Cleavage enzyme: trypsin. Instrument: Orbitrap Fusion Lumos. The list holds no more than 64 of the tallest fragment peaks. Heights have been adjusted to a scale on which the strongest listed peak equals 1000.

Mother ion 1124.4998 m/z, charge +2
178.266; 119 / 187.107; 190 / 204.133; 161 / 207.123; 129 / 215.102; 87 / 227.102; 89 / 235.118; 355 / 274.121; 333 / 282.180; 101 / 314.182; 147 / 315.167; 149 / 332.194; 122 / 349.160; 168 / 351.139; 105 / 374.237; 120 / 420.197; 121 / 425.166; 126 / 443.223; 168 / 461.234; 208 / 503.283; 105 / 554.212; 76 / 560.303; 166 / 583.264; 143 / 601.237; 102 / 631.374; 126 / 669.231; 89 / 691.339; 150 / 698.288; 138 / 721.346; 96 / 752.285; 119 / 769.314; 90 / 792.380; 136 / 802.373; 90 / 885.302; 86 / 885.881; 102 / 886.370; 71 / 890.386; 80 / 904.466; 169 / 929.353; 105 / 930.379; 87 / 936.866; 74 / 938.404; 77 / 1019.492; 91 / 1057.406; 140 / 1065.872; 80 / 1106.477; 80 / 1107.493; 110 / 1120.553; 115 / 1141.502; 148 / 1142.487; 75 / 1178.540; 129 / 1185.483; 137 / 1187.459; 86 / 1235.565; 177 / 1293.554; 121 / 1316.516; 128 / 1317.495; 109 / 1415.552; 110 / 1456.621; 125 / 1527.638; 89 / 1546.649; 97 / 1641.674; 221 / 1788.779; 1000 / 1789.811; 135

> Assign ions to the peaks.
y2 +GK at 204.133; y3 +Q at 332.194; y4 +E at 461.234; y5 +V at 560.303; y6 +M at 691.339; y9 +C[+57.0215]QQ at 1107.493; y10 +A at 1178.540; y11 +D at 1293.554; y12 +Y at 1456.621; y13 +A at 1527.638; y14 +N at 1641.674; y16 2+ +PH at 938.404; b2 +IC[+57.0215] at 274.121; b6 at 721.346; b7 +A at 792.380; b10 +YDA at 1141.502; y2-NH3 at 187.107; y3-H2O at 314.182; y3-NH3 at 315.167; y4-H2O at 443.223; y7-NH3 at 802.373; b15-NH3 2+ at 885.881; PHN internal at 349.160; PHNA internal at 420.197; PHNAY internal at 583.264; PHNAYD internal at 698.288

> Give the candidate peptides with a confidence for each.
IC[+57.0215]VPHNAYDAC[+57.0215]QQMVEQGK (99%)

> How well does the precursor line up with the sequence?
The m/z calculates to 1124.5008, so the error is -0.9 ppm.

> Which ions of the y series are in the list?
y2, y3, y4, y5, y6, y9, y10, y11, y12, y13, y14 and y16.